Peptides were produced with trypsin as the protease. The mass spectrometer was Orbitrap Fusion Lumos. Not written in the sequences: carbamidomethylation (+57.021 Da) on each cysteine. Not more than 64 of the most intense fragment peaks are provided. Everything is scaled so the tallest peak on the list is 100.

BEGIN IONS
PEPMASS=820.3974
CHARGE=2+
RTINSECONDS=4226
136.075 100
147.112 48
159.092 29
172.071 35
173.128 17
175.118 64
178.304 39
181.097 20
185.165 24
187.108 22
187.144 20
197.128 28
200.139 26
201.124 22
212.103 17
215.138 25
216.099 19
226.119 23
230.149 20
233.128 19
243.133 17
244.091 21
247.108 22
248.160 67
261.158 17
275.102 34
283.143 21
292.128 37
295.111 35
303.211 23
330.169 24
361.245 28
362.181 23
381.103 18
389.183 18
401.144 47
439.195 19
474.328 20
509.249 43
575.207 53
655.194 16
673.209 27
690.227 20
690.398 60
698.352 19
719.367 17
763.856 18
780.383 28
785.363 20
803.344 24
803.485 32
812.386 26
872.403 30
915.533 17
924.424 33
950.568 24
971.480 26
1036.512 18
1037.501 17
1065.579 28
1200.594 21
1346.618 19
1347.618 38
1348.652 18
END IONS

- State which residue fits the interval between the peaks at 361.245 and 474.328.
  The step is 113.083; leucine or isoleucine (L/I) has residue mass 113.084 and matches it.

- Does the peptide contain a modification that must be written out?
  Yes. Modification list: cyclisation to pyroglutamate on the N-terminus.

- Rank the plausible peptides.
  [Gln->pyro-Glu]-QYGNEDFLSELITK
Reliability: almost certain, 99%
Alternative assignments: none

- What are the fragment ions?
  147.112 = y1, 248.160 = y2, 361.245 = y3, 474.328 = y4, 690.398 = y6, 803.485 = y7, 1065.579 = y9, 275.102 = b2, 575.207 = b5, 690.227 = b6, 230.149 = y2-18, 1348.652 = y12-17, 673.209 = b6-17, 247.108 = a2, 136.075 = immonium Y